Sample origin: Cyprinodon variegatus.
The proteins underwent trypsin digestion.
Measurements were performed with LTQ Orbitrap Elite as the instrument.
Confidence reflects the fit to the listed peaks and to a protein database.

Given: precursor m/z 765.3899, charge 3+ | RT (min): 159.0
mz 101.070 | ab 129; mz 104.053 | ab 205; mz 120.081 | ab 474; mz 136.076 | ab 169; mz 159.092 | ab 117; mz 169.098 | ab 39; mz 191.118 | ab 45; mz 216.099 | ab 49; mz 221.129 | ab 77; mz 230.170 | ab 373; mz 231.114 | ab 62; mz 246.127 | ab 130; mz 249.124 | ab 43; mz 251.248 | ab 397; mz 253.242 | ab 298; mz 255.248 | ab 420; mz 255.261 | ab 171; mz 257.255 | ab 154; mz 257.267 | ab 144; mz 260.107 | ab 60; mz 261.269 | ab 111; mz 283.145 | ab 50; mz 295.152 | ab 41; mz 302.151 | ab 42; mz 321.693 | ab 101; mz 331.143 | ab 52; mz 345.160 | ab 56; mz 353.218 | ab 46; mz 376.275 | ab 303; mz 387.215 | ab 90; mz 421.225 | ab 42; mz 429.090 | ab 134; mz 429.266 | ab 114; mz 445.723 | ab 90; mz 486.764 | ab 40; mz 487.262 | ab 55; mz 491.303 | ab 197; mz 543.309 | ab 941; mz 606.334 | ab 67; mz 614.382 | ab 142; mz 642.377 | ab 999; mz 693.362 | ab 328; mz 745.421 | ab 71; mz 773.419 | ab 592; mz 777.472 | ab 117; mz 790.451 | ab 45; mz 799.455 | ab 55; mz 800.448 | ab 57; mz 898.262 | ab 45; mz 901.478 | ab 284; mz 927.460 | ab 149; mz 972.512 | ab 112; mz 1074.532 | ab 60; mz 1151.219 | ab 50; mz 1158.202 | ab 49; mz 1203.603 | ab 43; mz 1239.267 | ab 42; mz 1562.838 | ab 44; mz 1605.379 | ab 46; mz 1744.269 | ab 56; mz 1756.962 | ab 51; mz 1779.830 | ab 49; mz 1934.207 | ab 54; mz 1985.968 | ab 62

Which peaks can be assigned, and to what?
{"y(1)+ +K(tmt)": 376.275, "y(2)+ +D": 491.303, "y(3)+ +D": 606.334, "y(4)+ +S": 693.362, "y(6)+ +YA": 927.460, "y(7)+ +F": 1074.532, "b(3)+ +(tmt)-AGA": 429.266, "b(4)+ +N": 543.309, "b(5)+ +V": 642.377, "b(6)+ +M": 773.419, "b(7)+ +Q": 901.478, "b(8)+ +A": 972.512, "y(3)-NH3++": 295.152, "b(10)-NH3+": 1203.603, "a(5)+": 614.382, "a(6)+": 745.421, "internal FT-CO": 221.129, "internal FT-H2O": 231.114, "internal FT": 249.124, "internal MQ": 260.107, "internal MQA": 331.143, "internal NVM": 345.160, "immonium Q": 101.070, "immonium M": 104.053, "immonium F": 120.081, "immonium Y": 136.076, "intact tag": 230.170}

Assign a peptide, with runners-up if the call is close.
(tmt)-AGANVMQAFTFYASDDK(tmt) (very strong)

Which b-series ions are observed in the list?
b3, b4, b5, b6, b7 and b8.

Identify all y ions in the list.
y1, y2, y3, y4, y6 and y7.

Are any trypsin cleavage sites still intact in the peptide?
Zero.